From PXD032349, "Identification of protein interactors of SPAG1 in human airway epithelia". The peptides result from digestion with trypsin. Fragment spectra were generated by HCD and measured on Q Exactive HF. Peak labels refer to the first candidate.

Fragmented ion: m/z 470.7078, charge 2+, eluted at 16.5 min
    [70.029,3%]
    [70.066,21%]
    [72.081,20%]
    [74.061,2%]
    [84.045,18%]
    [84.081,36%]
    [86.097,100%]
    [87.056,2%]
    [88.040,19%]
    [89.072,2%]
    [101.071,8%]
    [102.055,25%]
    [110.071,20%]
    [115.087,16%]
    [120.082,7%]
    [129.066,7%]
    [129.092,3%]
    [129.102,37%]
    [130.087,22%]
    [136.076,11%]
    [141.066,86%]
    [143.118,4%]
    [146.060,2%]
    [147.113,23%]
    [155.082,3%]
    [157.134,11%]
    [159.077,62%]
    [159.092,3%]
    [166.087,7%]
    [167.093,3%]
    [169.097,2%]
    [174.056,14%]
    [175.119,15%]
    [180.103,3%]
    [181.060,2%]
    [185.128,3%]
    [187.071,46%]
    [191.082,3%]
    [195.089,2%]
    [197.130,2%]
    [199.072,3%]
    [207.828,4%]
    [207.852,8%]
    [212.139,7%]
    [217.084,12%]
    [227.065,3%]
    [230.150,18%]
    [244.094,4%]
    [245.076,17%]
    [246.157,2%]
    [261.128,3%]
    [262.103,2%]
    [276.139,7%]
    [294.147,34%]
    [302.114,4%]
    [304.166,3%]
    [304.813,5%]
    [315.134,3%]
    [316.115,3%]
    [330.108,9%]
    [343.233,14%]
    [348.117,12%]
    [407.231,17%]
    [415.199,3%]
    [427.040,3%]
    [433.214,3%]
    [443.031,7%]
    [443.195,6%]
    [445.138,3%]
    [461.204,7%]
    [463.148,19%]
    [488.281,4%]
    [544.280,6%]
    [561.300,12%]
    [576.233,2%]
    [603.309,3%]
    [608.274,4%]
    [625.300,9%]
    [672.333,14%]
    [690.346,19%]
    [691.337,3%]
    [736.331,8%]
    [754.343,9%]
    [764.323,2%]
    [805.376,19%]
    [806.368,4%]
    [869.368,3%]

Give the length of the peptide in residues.
Length: 7 residues.

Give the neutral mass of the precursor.
The neutral mass is 939.401 Da, from (m/z − 1.00728) × 2.

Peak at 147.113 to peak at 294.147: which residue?
A residue mass of 147.035, that of methionine (M) with oxidation, matches the observed gap of 147.034.

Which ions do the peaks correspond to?
- y1 +K, 147.113
- y2 +M(ox), 294.147
- y3 +L, 407.231
- y4 +W(diox), 625.300
- y5 +E, 754.343
- y6 +D, 869.368
- b2 +AD, 187.071
- b3 +E, 316.115
- y1-H2O, 129.102
- y1-NH3, 130.087
- y2-CH4SO, 230.150
- y2-H2O, 276.139
- y3-CH4SO, 343.233
- y4-CH4SO, 561.300
- y4-NH3, 608.274
- y5-CH4SO, 690.346
- y5-H2O, 736.331
- y6-CH4SO, 805.376
- a2, 159.077
- internal-EW(diox)L-H2O, 443.195
- internal-DEW(diox)-H2O, 445.138
- internal-EW(diox)L, 461.204
- internal-DEW(diox), 463.148
- internal-DEW(diox)L, 576.233
- imm E-H2O, 84.045
- imm K-NH3, 84.081
- imm L/I, 86.097
- imm D, 88.040
- imm E, 102.055
- imm W, 159.092

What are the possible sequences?
ADEW(diox)LM(ox)K
Chance of being right: 90%

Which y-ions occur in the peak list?
y1, y2, y3, y4, y5 and y6.